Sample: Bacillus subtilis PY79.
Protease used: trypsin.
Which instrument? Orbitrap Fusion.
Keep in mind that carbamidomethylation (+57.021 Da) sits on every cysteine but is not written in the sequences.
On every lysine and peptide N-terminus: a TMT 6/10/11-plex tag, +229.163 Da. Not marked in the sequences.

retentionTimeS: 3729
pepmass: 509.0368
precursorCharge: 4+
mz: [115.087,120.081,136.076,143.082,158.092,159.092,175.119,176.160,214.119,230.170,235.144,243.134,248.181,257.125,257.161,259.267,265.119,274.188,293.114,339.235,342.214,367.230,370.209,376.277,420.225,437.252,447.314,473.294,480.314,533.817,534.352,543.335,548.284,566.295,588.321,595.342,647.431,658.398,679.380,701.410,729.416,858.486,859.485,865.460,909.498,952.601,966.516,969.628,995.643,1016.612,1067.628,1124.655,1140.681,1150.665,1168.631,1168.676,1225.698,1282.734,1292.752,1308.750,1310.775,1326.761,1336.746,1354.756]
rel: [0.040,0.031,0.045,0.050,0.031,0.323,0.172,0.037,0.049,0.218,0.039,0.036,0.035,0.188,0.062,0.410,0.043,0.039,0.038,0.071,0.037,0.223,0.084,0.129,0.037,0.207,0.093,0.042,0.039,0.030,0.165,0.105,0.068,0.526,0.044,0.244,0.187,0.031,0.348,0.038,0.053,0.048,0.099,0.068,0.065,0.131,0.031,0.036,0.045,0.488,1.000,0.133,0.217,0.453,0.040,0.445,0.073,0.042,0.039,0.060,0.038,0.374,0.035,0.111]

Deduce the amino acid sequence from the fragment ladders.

Precursor record: m/z 509.0368 | charge 4+ | neutral mass 2032.118 Da.

y series, C-terminal end first, starting from the mass of water plus a proton (19.018):
y1 175.119: +156.101 = R
y2 274.188: +99.069 = V
y3 437.252: +163.064 = Y
y4 566.295: +129.043 = E
y5 679.380: +113.085 = L/I
y6 865.460: +186.080 = W
y7 966.516: +101.056 = T
Last y -> MH+ (whole peptide): 1066.61 = a gap, not read here

Starting from a proton (1.007), the b series reads from the N-terminus:
b1 367.230: +366.223 = H with the terminal +229.16
b2 480.314: +113.084 = L/I
b3 595.342: +115.028 = D
b4 952.601: +357.259 = K(+229.16)
b5 1067.628: +115.027 = D
b6 1168.676: +101.048 = T
b7 1354.756: +186.080 = W

Record: peptide HLDKDTWIEYVR, matched; mass 2032.115 Da, calculated. The mass differences alone cannot distinguish L from I.

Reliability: almost certain
Matched peaks: {"136.076": "Imm-Y", "158.092": "y1-NH3", "159.092": "Imm-W", "175.119": "y1", "230.170": "cleaved tag", "243.134": "internal IE", "257.161": "y2-NH3", "265.119": "internal EY-CO", "274.188": "y2", "293.114": "internal EY", "339.235": "a1", "367.230": "b1", "420.225": "y3-NH3", "437.252": "y3", "473.294": "internal DK", "480.314": "b2", "548.284": "y4-H2O", "566.295": "y4", "588.321": "internal DKD", "595.342": "b3", "679.380": "y5", "701.410": "internal LDKD", "865.460": "y6", "952.601": "b4", "966.516": "y7", "1067.628": "b5", "1140.681": "a6", "1150.665": "b6-H2O", "1168.676": "b6", "1326.761": "a7", "1336.746": "b7-H2O", "1354.756": "b7"}